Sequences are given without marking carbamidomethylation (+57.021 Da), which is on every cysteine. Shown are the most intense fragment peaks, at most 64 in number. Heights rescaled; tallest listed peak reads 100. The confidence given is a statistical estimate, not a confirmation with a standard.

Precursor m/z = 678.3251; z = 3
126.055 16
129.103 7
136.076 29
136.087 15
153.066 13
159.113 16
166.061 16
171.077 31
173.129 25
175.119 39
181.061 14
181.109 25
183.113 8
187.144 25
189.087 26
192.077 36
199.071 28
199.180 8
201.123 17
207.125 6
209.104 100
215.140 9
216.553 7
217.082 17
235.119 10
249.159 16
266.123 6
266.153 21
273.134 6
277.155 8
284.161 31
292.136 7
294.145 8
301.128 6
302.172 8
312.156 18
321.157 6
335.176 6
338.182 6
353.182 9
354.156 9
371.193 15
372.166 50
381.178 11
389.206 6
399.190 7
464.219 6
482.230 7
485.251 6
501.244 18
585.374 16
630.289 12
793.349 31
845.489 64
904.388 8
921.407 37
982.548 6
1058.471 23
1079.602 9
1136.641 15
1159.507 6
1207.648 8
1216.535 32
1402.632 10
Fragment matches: y1 175.12, y2 338.18, y3 501.24, y4 630.29, y5 793.35, y6 921.41, y7 1058.47, y8 1159.51, y9 1216.54, y11 1402.63, b2 217.08, y2-NH3 321.16, y6-NH3 904.39, b2-H2O 199.07, b3-H2O 312.16, b4-H2O 399.19, a2 189.09, a3 302.17, Y immonium 136.08
Candidate: ESLSTLSVGTHQYEYYR
Confidence: 0.99
Modifications: none
Molecular formula: C90H133N23O31
Matched intensity: 32%
Bonds covered: 11 of 16
Protein: Aconitate hydratase (acnA, B4EW11)
Location: 8-24
Species: Proteus mirabilis
Neutral mass: 2031.953 Da
Order not fixed by the main ion series: E1-S2, L3-L6, S7-V8
Likely co-fragmented peptide: AHYLLGTAAGPHPYPTIVR (3+, m/z 678.70): b2 209.10, b3 372.17, b4 485.25, y5 585.37, y7 845.49, y8 982.55, y9 1079.60, y11 1207.65

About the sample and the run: The study's record names Candida albicans and Proteus mirabilis HI4320. Experimental condition: strain: HI4320; medium: KBM cell culture medium; treatment: none (unconditioned medium); time: 5 h. Enzymatic digestion was performed using trypsin. Instrument for these spectra: Q Exactive HF.